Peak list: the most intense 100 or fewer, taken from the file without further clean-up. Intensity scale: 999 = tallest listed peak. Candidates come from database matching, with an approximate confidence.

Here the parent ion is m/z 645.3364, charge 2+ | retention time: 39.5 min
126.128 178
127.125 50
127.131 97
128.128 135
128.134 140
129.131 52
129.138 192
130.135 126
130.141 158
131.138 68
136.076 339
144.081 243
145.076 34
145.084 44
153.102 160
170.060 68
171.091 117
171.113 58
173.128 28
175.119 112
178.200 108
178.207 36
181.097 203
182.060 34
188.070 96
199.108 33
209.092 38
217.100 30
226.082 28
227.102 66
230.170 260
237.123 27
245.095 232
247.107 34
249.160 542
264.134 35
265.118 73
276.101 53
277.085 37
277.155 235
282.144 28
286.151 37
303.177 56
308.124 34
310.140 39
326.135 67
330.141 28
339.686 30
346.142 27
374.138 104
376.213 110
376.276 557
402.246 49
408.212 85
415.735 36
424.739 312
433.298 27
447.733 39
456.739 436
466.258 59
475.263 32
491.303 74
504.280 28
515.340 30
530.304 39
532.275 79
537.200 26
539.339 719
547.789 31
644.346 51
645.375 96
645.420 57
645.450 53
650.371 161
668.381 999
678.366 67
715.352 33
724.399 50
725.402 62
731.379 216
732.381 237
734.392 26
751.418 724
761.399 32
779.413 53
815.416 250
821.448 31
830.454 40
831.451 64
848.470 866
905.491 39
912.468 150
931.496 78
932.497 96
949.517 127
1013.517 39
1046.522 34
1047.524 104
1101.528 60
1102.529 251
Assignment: IYTPM[Oxidation]EYK[TMT6plex]
Confidence: high
PTMs: oxidation on M5 and a TMT 6/10/11-plex tag on K8; Theoretical neutral mass: 1288.6576 Da; Intensity explained: 64%; Cleavages seen: 6 of 7; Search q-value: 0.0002; Protein match: Isocitrate dehydrogenase [NAD] subunit, mitochondrial (Idh3b, Q91VA7); Position in protein: 114-121; Taxon: Mus musculus; Precursor neutral mass: 1288.658 Da; Order taken from the database: I1-Y2
Labelled peaks:
  376.276 y1
  539.339 y2
  668.381 y3
  815.416 y4
  408.212 y4++
  912.468 y5
  456.739 y5++
  1013.517 y6
  277.155 b2
  650.371 y3-H2O
  751.418 y4-CH4SO
  376.213 y4-CH4SO++
  848.470 y5-CH4SO
  424.739 y5-CH4SO++
  447.733 y5-H2O++
  949.517 y6-CH4SO
  249.160 a2
  346.142 int TPM[Oxidation]
  374.138 int PM[Oxidation]E
  537.200 int PM[Oxidation]EY
  136.076 imm(Y)
  230.170 cleaved tag
  126.128 tag reporter
  127.125 tag reporter
  127.131 tag reporter
  128.128 tag reporter
  128.134 tag reporter
  129.131 tag reporter
  129.138 tag reporter
  130.135 tag reporter
  130.141 tag reporter
  131.138 tag reporter

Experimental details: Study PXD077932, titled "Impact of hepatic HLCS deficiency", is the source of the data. Sample origin: Mus musculus. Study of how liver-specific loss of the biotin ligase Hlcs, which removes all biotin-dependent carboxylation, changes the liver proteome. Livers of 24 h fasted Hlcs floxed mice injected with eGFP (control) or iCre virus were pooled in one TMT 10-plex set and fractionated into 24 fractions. Sample details: run type: fraction series; material: liver; genotype: Hlcs floxed; time: 24 h fasted; tmt mix: eGFP-injected control and iCre-injected Hlcs liver knockout; fraction: 18. Proteolysis was carried out with trypsin. MS instrument: Orbitrap Fusion Lumos | fragmentation: HCD.